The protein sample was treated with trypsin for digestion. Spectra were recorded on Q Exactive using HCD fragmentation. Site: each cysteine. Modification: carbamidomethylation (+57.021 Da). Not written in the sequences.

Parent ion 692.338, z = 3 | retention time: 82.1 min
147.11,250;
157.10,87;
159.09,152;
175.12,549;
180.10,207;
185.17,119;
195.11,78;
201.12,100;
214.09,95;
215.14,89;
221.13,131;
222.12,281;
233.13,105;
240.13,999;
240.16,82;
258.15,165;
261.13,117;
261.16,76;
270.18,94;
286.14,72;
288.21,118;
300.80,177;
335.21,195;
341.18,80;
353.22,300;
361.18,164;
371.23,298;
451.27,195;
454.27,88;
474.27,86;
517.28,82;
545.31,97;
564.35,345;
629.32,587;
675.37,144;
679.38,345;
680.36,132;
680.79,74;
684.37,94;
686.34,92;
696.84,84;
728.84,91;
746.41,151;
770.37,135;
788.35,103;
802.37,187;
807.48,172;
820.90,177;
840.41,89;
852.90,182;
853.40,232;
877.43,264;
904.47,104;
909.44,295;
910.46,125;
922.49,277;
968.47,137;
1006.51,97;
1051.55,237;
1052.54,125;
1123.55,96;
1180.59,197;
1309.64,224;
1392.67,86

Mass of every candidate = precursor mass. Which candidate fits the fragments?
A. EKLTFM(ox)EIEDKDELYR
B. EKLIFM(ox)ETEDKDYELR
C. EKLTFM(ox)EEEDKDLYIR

Answer: C

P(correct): 99%
Identified fragments: b2-18 (240.13); y1 (175.12); y5 (679.38); y4 (564.35); b3-18 (353.22); b3 (371.23); y14^2 (909.44); y7 (922.49); b7-18 (877.43); y8 (1051.55); y13^2 M+1 (853.40); y10 (1309.64); y9 (1180.59); y3 (451.27); y12^2 (802.37); y13^2 (852.90); y13-64^2 (820.90); y6 (807.48); b2 (258.15); y12-64^2 (770.37); y2 (288.21); parent-18^3 (686.34); y11^2 (728.84); int. LT (215.14); b4-18 (454.27); y11-64 (1392.67); y11-64^2 (696.84); y8-18^2 (517.28)